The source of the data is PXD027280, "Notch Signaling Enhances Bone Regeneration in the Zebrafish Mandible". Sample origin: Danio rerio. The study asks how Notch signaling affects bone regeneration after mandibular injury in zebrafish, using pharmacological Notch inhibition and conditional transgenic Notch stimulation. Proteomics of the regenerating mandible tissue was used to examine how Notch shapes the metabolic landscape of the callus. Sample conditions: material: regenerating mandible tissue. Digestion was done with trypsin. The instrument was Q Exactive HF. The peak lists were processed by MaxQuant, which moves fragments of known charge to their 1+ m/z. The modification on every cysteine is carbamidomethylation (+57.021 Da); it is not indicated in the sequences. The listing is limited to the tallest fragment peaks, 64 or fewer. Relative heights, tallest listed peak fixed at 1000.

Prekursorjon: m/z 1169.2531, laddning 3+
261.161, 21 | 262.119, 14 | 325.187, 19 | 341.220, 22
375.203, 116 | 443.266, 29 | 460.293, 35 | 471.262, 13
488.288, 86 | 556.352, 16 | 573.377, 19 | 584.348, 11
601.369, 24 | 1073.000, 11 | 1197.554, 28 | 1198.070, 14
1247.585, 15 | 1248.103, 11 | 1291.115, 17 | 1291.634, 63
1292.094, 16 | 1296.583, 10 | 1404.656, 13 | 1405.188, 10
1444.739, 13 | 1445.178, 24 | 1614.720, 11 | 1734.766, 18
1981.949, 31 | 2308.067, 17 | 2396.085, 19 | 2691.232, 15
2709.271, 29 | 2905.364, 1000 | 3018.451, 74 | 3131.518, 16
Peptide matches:
1. IFNLLPVQSVSYYPYSVEDEQACLYVRPR	90%
Chemical formula: C161H241N39O47S
Mass error: -0.4 ppm
Matched intensity: 89%
Backbone bonds with an ion: 13 of 28
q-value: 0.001
Source protein: Alpha-2 macroglobulin-like protein (a2m2e, B8QSI4)
Organism: Danio rerio
Neutral mass: 3504.737 Da
Order not shown by the fragments: I1-F2, P14-D19, E20-R29
Peak annotations: 2905.364 -> y(24)+, 375.203 -> b(3)+, 488.288 -> b(4)+, 3018.451 -> y(25)+, 1291.634 -> y(10)+, 460.293 -> a(4)+, 1981.949 -> y(16)+, 2709.271 -> y(22)+, 601.369 -> b(5)+, 341.220 -> internal NLL, 261.161 -> b(2)+, 325.187 -> internal PVQ, 573.377 -> a(5)+, 2308.067 -> y(18)+, 1291.115 -> y(21)++, 3131.518 -> y(26)+, 1247.585 -> y(20)++, 2691.232 -> y(22)-H2O+, 262.119 -> internal FN, 1198.070 -> y(19)++, 1404.656 -> y(23)++, 471.262 -> b(4)-NH3+, 1073.000 -> y(17)++, 584.348 -> b(5)-NH3+